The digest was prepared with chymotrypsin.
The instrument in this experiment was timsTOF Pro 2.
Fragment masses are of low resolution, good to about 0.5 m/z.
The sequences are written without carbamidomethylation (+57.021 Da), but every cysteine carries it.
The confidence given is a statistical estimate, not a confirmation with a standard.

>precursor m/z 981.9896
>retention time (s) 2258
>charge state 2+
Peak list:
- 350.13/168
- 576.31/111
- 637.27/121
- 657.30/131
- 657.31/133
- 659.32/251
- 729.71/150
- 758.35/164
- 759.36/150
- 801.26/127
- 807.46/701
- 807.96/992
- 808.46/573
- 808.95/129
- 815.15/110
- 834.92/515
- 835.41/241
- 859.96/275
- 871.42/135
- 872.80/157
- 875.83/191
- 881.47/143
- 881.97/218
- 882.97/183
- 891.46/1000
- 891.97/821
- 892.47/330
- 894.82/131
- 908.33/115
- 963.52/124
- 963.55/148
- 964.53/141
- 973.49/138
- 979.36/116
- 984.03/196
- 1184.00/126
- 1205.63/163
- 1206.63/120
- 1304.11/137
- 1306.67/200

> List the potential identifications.
SDM(+15.99)PPLTLEGIQDRVLY (prob. 0.99)

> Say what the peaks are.
963.55	y_8
1205.63	y_10 +LE
1306.67	y_11 +T
807.46	y_14(2+) +PPL
350.13	b_3 +SDM(+15.99)
657.31	b_6 +PPL
758.35	b_7 +T
871.42	b_8 +L
834.92	b_15(2+)
891.46	b_16(2+) +L
1206.63	y_10 M+1